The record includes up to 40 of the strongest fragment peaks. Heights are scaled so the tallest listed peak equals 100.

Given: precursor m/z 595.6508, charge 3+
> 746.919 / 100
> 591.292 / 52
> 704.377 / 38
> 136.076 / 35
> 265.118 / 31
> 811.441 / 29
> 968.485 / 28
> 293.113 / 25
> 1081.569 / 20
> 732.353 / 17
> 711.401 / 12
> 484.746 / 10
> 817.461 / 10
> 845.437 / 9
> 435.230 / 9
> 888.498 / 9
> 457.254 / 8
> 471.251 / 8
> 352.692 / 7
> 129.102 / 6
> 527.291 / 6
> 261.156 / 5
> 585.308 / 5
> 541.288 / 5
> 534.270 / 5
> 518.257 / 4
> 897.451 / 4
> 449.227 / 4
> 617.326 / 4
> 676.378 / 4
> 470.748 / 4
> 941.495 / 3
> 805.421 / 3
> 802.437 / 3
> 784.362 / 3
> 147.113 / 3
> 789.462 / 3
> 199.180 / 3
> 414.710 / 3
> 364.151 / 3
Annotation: 129.10 = y1-H2O | 136.08 = immonium Y | 147.11 = y1 | 261.16 = y2 | 265.12 = a2 | 293.11 = b2 | 352.69 = y6^2+ | 364.15 = b3 | 449.23 = b7^2+ | 484.75 = b8^2+ | 534.27 = y4 | 541.29 = b9^2+ | 591.29 = y5 | 704.38 = y6 | 711.40 = y12^2+ | 746.92 = y13^2+ | 784.36 = b6 | 802.44 = y14-H2O^2+ | 811.44 = y14^2+ | 817.46 = y7 | 888.50 = y8 | 897.45 = b7 | 968.49 = b8 | 1081.57 = b9
Sequence: YEAYRTLAILGC[Carbamidomethyl]LNK [99%]
PTMs: carbamidomethylation on C12
Monoisotopic mass: 1783.9291 Da
Error: +0.8 ppm
Explained intensity: 83%
Bonds covered: 11 of 14
Neutral mass: 1783.931 Da
Order not fixed by the main ion series: Y4-T6, C12-L13

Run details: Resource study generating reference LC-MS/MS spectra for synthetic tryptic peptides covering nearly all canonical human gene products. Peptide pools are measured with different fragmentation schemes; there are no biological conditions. The sample: run type: standard. Spectra were acquired by HCD fragmentation. No biological sample was used; the peptides were synthesised.